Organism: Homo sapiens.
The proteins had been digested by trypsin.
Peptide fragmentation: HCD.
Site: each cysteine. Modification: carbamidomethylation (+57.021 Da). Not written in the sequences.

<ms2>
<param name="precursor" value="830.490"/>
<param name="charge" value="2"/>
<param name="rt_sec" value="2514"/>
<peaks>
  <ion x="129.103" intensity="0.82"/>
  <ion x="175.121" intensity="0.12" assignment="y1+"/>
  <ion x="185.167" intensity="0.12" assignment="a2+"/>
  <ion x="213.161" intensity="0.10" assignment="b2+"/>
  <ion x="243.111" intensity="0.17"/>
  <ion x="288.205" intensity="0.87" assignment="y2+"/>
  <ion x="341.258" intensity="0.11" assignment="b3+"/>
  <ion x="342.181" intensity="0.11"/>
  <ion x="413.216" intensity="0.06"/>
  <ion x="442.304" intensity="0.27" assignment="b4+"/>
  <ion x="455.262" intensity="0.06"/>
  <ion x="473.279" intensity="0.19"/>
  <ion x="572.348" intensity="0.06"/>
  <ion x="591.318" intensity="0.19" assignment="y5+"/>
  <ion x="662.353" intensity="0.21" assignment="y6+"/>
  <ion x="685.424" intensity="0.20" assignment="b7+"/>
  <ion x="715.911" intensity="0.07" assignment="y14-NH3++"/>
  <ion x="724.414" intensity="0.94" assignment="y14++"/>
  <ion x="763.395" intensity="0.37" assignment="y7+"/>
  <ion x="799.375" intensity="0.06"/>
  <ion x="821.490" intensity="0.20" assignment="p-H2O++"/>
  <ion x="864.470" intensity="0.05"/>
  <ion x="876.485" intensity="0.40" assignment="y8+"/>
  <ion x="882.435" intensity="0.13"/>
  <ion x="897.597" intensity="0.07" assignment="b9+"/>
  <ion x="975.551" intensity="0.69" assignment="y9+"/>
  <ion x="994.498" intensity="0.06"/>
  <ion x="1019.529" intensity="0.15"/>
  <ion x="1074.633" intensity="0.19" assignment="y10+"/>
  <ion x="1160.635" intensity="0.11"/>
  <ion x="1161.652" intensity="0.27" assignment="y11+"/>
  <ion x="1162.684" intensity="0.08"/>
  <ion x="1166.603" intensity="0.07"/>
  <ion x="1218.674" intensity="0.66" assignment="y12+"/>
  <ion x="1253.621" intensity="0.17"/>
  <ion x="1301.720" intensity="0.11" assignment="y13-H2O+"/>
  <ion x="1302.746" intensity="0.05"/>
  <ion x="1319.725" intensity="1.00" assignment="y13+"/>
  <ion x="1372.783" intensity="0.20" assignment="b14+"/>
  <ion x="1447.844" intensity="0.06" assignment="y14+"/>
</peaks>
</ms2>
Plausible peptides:
#1 LVKTGSVVLTASTDLR: very strong, 99%
Theoretical neutral mass: 1658.9567 Da
Backbone bonds with an ion: 12 of 15
Organism: Homo sapiens
Neutral mass: 1658.965 Da